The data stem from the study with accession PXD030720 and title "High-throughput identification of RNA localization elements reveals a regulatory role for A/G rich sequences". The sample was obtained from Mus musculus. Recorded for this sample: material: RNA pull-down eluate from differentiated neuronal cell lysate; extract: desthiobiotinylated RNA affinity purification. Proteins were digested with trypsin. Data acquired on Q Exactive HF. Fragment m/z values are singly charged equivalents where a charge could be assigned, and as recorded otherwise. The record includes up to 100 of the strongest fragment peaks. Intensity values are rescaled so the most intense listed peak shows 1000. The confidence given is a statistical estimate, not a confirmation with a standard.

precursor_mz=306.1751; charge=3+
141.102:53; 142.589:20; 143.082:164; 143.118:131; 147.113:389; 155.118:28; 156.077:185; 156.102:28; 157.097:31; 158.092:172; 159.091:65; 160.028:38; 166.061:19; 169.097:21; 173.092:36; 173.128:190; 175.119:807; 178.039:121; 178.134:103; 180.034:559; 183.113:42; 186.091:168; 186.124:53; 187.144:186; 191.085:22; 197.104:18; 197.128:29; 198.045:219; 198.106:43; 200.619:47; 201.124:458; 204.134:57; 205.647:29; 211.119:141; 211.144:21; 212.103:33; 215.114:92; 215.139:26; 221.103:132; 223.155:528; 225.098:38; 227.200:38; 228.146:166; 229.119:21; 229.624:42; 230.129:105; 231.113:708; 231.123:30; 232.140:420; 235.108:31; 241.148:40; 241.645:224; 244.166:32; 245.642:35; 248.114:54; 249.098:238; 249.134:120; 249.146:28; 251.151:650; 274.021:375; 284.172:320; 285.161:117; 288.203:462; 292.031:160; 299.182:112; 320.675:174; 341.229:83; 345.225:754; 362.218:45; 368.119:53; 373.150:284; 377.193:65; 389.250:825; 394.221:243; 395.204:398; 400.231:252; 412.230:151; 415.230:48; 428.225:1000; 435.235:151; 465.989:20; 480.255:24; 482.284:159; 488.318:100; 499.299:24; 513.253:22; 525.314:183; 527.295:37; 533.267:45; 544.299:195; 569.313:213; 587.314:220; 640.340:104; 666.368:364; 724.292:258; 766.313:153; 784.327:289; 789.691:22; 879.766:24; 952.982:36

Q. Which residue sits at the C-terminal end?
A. Arginine, written R.

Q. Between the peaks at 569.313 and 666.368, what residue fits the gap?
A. The gap equals 97.055 and corresponds to proline (P), which has a residue mass of 97.053.

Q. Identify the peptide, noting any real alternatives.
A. HLPSHIGR
Probability correct: 99%

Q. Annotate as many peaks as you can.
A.
* 175.12 = y1
* 232.14 = y2
* 345.23 = y3
* 482.28 = y4
* 241.65 = y4^2
* 569.31 = y5
* 285.16 = y5^2
* 666.37 = y6
* 251.15 = b2
* 435.24 = b4
* 158.09 = y1-17
* 215.11 = y2-17
* 223.16 = a2
* 395.20 = int SHIG

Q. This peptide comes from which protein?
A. Ribosomal L1 domain-containing protein 1 (Rsl1d1, Q8BVY0), residues 163 to 170.

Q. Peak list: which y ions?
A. y1, y2, y3, y4, y5 and y6.

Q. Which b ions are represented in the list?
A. b2 and b4.

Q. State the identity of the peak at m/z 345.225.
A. The ion at m/z 345.225 is y3, corresponding to the last 3 residues (IGR), charge 1+.